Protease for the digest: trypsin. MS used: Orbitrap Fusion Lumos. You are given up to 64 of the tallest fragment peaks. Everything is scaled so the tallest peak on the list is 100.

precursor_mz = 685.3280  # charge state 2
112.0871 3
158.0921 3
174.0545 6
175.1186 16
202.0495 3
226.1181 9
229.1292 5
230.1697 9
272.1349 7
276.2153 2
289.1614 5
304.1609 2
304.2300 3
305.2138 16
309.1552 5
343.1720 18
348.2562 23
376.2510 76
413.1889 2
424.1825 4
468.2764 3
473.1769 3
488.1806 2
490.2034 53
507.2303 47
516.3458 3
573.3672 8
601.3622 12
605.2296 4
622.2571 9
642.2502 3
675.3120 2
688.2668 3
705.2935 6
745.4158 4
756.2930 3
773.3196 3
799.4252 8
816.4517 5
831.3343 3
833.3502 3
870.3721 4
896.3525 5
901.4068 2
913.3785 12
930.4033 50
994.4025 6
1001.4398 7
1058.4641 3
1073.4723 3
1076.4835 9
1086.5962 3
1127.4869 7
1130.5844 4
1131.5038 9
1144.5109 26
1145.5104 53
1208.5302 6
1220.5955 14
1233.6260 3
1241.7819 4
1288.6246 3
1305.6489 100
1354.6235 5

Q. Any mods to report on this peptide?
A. Yes. What should be reported: a TMTpro tag on the N-terminus, oxidation on M4 and dioxidation on W6.

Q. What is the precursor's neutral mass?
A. First m/z − 1.00728, then × 2: 1368.641 Da.

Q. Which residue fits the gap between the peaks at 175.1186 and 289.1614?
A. Observed 114.0428, residue mass 114.0429, matched to asparagine (N).

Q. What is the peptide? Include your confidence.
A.
1. [+304.2071]-APQM[+15.9949]DW[+31.9898]NR, 90%

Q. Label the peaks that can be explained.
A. y1 +R = 175.1186, y2 +N = 289.1614, y3 +W[+31.9898] = 507.2303, y4 +D = 622.2571, y7 +PQM[+15.9949] = 994.4025, b1 +[+304.2071]-A = 376.2510, b3 +PQ = 601.3622, y1-17 = 158.0921, y2-17 = 272.1349, y3-17 = 490.2034, y4-17 = 605.2296, y5-64 = 705.2935, y6-64 = 833.3502, y7-64 = 930.4033, b5-64 = 799.4252, a1 = 348.2562, a3 = 573.3672, PQM[+15.9949]D internal = 488.1806, imm R-17 = 112.0871, cleaved tag = 305.2138

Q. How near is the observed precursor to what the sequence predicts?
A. The error is -0.2 ppm relative to the theoretical m/z of 685.3281.

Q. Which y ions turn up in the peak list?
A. y1, y2, y3, y4 and y7.

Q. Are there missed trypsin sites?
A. Missed cleavages: none.

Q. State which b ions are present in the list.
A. b1 and b3.